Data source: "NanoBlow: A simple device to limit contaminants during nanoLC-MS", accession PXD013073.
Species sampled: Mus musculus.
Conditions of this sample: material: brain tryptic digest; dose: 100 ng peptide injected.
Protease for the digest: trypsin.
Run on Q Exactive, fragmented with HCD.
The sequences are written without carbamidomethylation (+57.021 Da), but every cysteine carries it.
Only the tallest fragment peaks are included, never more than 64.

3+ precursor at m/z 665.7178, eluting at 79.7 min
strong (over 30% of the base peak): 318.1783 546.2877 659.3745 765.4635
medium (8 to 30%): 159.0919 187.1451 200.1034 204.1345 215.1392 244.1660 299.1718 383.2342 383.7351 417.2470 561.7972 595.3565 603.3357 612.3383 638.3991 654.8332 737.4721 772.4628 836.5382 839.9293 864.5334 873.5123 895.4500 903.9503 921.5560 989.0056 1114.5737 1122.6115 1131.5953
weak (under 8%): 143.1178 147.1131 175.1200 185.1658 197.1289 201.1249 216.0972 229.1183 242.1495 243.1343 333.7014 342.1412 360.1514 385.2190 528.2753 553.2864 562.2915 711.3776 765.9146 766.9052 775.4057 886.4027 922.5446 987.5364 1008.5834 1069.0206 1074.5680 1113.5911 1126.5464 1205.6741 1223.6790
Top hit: DRLPLAVVGSNTIIEVNGK [99%]
Modified residues: none | Matched intensity: 69% | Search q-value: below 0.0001 | Organism: Mus musculus
Interpreted peaks:
- y1, 147.1131
- y2, 204.1345
- y3, 318.1783
- y4, 417.2470
- y5, 546.2877
- y6, 659.3745
- y7, 772.4628
- y8, 873.5123
- y9, 987.5364
- y10, 1074.5680
- y11, 1131.5953
- b3, 385.2190
- b5, 595.3565
- b6(2+), 333.7014
- b7, 765.4635
- b7(2+), 383.2342
- b8, 864.5334
- b9, 921.5560
- b10, 1008.5834
- b11, 1122.6115
- b12, 1223.6790
- b12(2+), 612.3383
- y5-H2O, 528.2753
- y11-H2O, 1113.5911
- y11-NH3, 1114.5737
- b12-H2O, 1205.6741
- b12-H2O(2+), 603.3357
- a7, 737.4721
- a8, 836.5382
- internal TI-CO, 187.1451
- internal TI-H2O, 197.1289
- internal EV-CO, 201.1249
- internal TI, 215.1392
- internal NT, 216.0972
- internal EV, 229.1183
- internal IE, 243.1343
- internal GSNT, 360.1514